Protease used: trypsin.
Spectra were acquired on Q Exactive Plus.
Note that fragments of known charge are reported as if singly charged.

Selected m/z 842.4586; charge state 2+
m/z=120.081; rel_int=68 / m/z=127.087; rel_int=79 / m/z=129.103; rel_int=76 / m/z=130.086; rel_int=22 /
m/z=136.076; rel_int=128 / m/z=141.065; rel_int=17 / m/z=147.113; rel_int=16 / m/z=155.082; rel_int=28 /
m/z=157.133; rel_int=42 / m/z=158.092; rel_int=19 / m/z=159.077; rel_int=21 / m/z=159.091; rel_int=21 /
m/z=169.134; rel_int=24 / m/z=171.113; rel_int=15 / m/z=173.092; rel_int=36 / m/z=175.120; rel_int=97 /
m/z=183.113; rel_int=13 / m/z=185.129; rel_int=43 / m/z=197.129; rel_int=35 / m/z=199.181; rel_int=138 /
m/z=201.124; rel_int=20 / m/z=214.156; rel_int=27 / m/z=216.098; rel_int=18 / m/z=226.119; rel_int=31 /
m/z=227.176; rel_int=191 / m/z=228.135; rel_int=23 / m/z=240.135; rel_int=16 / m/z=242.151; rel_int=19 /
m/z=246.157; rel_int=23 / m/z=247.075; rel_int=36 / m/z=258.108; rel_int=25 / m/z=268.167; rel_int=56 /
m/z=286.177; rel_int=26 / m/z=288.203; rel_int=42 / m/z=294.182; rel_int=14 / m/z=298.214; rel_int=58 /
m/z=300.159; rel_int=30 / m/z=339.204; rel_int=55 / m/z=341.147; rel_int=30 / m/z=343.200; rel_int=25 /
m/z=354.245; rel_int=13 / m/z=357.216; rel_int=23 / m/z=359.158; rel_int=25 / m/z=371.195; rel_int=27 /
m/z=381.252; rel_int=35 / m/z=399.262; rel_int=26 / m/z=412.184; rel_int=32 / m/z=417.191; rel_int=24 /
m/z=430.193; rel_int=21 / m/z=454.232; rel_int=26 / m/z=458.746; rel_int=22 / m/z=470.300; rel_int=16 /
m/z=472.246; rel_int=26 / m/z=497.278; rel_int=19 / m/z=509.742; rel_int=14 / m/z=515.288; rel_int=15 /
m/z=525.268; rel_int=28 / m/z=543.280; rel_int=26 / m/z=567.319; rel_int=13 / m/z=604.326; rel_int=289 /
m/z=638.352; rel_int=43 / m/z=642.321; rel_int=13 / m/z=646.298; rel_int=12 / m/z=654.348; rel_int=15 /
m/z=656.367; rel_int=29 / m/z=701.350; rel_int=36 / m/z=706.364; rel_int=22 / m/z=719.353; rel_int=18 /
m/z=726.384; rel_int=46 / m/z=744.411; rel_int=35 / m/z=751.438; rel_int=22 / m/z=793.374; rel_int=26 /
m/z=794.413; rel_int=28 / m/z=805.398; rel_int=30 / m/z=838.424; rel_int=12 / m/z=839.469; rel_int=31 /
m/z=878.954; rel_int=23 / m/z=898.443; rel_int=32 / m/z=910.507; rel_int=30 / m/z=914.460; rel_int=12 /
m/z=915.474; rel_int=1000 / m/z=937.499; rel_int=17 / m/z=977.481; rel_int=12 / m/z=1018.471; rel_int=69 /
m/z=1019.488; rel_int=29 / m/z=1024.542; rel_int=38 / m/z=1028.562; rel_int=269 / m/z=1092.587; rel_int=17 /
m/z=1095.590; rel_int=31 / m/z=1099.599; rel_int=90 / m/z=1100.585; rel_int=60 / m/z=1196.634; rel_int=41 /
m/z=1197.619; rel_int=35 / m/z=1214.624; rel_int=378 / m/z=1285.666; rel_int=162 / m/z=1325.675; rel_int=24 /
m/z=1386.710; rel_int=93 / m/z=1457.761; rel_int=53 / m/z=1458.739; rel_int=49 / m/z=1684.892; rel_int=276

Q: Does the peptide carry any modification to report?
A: Yes, specifically deamidation on N6 and carbamidomethylation on C14.

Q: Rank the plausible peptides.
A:
1) ILATAN(deam)AIPVDGLC(cam)VR (0.98)

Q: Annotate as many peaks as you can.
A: y1 +R (175.120) | y5 (604.326) | y6 +D (719.353) | y8 +PV (915.474) | y9 +I (1028.562) | y10 +A (1099.599) | y11 +N(deam) (1214.624) | y12 +A (1285.666) | y13 +T (1386.710) | b2 +IL (227.176) | b3 +A (298.214) | b4 +T (399.262) | b5 +A (470.300) | b7 +N(deam)A (656.367) | y1-17 (158.092) | y3-17 (417.191) | y6-18 (701.350) | y8-17 (898.443) | b4-18 (381.252) | b6-18 (567.319) | b7-18 (638.352) | b8-18 (751.438) | a2 (199.181) | internal AT-18 (155.082) | internal LA-28 (157.133) | internal PV-28 (169.134) | internal GL (171.113) | internal AT (173.092) | internal LA (185.129) | internal PV (197.129) | internal AN(deam)A (258.108) | internal LAT-18 (268.167) | internal LAT (286.177) | internal N(deam)AI (300.159) | internal LATA (357.216) | internal ATAN(deam) (359.158) | internal AN(deam)AI (371.195)

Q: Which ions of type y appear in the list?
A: y1, y5, y6, y8, y9, y10, y11, y12 and y13.

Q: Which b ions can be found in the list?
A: b2, b3, b4, b5 and b7.

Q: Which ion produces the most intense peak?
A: The ion at m/z 915.474 is y8, corresponding to the last 8 residues (PVDGLCVR), charge 1+.